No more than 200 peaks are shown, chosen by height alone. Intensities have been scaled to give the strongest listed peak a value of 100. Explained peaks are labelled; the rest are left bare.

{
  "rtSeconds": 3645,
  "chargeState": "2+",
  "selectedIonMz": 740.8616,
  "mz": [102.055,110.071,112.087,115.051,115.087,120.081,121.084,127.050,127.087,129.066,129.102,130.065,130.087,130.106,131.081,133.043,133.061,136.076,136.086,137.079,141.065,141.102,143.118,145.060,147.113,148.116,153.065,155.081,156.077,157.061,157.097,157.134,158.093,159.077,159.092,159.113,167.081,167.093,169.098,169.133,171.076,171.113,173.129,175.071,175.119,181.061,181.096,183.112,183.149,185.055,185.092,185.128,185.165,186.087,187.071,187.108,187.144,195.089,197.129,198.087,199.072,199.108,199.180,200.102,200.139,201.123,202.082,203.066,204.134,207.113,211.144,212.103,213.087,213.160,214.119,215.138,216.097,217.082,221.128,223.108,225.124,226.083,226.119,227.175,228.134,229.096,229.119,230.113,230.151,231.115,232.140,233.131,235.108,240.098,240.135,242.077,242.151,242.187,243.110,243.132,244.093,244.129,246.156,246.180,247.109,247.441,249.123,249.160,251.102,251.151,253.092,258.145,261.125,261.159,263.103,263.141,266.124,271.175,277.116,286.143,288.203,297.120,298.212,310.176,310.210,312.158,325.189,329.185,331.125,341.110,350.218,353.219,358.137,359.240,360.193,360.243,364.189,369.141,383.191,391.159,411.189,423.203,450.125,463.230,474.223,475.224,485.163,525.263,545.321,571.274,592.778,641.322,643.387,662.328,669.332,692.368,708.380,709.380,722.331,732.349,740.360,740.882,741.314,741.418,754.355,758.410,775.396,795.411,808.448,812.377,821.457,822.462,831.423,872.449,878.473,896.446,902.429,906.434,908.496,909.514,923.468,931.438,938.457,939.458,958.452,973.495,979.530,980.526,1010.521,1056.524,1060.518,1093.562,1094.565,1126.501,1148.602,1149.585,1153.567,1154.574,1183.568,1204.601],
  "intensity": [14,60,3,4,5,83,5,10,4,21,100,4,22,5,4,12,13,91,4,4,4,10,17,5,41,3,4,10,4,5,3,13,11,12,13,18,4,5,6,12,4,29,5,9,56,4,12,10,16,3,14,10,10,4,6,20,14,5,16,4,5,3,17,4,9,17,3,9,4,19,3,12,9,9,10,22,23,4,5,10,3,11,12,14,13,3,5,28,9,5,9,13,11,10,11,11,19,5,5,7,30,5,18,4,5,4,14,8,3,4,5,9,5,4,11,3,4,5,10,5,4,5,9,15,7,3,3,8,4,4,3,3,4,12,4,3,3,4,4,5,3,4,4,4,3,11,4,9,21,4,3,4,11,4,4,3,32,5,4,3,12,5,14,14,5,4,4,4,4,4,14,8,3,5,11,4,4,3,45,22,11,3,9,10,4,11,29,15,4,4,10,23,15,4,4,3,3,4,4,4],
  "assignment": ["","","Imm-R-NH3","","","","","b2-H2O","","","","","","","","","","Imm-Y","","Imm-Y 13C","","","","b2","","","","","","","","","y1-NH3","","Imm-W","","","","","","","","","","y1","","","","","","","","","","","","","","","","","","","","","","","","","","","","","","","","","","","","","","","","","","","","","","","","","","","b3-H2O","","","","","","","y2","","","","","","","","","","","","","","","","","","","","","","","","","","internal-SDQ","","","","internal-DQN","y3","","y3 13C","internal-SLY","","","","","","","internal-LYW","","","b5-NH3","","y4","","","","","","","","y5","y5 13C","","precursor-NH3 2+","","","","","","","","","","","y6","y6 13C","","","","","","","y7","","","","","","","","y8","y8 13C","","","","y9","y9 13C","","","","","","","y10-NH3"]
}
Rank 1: GSDQNASLYWLAR
Estimated confidence: secure, 99%
Formula: C65H97N19O21
Mass error: -1.3 ppm
Organism: Homo sapiens

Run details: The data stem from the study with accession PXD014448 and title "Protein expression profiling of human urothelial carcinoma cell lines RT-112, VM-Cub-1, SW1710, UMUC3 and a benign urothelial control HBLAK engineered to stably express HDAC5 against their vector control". In terms of species, the sample is from Homo sapiens. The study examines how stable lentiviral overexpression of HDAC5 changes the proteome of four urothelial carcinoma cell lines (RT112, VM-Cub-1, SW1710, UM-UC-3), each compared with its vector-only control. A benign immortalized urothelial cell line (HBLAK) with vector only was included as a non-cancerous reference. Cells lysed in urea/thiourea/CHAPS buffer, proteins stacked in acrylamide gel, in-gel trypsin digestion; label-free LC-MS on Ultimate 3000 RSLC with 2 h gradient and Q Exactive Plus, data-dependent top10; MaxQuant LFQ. Sample details: strain: RT-112; material: cultured cells; genotype: empty vector control; health: urothelial carcinoma; medium: DMEM GlutaMAX with 10% fetal calf serum. Protease: trypsin. Ions fragmented via HCD.